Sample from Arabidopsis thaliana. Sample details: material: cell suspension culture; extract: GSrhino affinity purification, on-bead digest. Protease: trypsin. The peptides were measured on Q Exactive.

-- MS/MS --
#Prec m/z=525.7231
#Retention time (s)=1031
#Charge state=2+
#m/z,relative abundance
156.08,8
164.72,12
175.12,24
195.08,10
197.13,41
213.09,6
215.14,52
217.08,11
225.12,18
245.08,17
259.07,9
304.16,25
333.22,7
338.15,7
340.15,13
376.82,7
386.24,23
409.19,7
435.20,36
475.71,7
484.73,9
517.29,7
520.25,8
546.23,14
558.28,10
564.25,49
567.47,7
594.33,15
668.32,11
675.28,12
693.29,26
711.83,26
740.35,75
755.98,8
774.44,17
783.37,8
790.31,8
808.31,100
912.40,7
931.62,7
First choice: ELDEEMER [0.99]
Mods: none
Elemental formula: C41H67N11O19S
Precursor mass error: -1.8 ppm
Bond coverage: 6 of 7
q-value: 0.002
Precursor neutral mass: 1049.432 Da
Order not fixed by the main ion series: E1-L2
Annotation: y6 = 808.31 | a2 = 215.14 | y4 = 564.25 | y3 = 435.20 | y5 = 693.29 | y2 = 304.16 | y1 = 175.12 | b2-H2O = 225.12 | internal DE = 245.08 | y4-H2O = 546.23 | b3-H2O = 340.15 | y5-H2O = 675.28 | internal DE-CO = 217.08 | y6-H2O = 790.31 | y5-H2O^2+ = 338.15